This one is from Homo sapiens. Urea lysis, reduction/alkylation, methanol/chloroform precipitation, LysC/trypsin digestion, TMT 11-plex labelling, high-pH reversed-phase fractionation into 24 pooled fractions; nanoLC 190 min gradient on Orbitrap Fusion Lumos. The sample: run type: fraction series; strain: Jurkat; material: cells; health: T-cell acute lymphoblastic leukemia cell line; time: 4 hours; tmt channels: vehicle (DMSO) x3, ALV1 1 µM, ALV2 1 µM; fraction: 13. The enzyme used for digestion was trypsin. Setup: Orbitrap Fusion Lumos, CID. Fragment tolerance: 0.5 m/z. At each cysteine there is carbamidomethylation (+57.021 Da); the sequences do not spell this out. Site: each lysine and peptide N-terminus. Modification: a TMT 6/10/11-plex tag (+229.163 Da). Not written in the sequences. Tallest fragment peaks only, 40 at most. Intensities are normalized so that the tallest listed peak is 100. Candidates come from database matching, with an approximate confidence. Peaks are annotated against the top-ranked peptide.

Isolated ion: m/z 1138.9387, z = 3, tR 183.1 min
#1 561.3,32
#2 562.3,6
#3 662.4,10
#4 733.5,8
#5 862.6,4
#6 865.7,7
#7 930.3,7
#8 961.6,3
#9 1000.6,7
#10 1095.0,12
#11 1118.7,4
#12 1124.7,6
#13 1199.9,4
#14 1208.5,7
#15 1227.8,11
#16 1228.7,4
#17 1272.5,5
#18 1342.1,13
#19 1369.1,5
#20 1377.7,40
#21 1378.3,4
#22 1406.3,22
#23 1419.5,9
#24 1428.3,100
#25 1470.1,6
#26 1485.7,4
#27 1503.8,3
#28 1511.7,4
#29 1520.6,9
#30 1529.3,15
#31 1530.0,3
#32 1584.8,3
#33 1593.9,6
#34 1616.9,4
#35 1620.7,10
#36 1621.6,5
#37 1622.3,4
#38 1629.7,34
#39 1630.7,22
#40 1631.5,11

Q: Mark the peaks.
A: 561.3: b3 | 562.3: b3 M+1 | 662.4: b4 | 733.5: y4 | 862.6: y5 | 865.7: y12^2 | 930.3: y13^2 | 961.6: y6 | 1000.6: b7 | 1095.0: y16^2 | 1227.8: b19^2 or b9 | 1272.5: y19^2 | 1342.1: b21^2 | 1377.7: y21^2 | 1428.3: y22^2 | 1503.8: y10 | 1520.6: b24^2 or y24-NH3^2 | 1616.9: y11

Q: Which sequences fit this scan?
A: ESDTPLQQVSIEEILEEQRVEQQTK
Posterior probability: 99%
Close rivals: nothing close

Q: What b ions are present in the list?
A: b3, b4, b7 and b21.

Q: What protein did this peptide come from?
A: U6 snRNA-associated Sm-like protein LSm1 (LSM1, O15116), residues 82 to 106.